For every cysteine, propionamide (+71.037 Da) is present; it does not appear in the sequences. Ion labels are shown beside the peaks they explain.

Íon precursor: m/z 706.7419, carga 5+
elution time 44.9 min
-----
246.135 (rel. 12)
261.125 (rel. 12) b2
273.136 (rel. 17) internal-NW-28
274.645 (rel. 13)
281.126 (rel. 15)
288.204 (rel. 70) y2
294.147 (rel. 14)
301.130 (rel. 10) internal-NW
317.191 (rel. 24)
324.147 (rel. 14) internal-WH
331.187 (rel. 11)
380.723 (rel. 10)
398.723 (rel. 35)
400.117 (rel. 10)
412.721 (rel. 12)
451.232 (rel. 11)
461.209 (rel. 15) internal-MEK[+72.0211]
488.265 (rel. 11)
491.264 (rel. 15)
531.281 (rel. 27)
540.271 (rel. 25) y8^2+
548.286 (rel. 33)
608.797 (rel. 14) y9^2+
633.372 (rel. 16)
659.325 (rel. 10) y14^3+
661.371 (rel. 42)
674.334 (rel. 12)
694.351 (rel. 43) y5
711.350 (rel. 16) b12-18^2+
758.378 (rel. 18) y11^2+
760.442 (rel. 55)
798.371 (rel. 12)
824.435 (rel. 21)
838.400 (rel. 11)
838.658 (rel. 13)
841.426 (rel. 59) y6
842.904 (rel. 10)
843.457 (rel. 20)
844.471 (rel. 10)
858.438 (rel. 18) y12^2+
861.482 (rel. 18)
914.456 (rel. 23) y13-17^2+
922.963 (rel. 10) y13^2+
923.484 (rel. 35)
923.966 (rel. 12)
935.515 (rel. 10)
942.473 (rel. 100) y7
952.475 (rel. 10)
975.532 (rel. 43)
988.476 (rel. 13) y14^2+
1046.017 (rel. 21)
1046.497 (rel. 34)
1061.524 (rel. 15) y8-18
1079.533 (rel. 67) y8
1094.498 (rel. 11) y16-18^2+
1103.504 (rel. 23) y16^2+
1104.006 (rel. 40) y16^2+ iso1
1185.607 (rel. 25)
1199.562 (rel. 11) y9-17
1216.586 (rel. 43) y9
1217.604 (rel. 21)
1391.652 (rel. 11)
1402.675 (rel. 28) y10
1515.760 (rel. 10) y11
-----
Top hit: YPIEHGIITNWDDMEK[+72.0211]IWHHTFYNELR [0.75]

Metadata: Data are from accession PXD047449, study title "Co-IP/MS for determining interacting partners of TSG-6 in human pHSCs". Biological source: Homo sapiens. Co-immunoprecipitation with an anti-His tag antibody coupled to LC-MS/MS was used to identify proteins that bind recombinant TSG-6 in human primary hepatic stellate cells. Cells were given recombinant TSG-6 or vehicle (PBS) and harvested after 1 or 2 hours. Experimental condition: material: primary hepatic stellate cells; treatment: recombinant His-tagged TSG-6; time: 2 h; extract: anti-His tag co-immunoprecipitation. Digestion enzyme: trypsin. Note that the data were acquired on Orbitrap Fusion with HCD fragmentation.